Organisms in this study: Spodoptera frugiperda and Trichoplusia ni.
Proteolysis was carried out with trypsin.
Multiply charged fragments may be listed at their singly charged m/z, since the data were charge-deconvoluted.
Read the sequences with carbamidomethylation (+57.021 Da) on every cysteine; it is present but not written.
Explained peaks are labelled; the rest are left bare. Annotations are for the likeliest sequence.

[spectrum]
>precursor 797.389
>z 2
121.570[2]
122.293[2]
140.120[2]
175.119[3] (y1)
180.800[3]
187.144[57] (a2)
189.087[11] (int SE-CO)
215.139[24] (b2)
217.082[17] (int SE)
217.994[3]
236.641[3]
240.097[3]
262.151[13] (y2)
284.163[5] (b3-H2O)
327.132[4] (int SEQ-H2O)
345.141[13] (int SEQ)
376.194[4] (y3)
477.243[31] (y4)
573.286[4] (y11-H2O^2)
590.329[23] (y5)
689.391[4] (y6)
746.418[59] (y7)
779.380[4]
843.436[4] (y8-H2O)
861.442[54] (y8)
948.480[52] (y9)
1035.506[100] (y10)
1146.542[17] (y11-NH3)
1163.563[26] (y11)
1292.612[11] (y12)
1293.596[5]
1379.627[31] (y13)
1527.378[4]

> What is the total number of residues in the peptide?
15 residues in total.

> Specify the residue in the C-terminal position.
Arginine (R).

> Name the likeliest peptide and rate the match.
  TLSEQSSN[Deamidated]GVITNSR [confident, 99%]

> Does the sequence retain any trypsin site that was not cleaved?
Count: 0.

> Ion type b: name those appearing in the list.
b2.

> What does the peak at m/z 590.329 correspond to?
For m/z 590.329, the assignment is y5: the last 5 residues (ITNSR), charge 1+.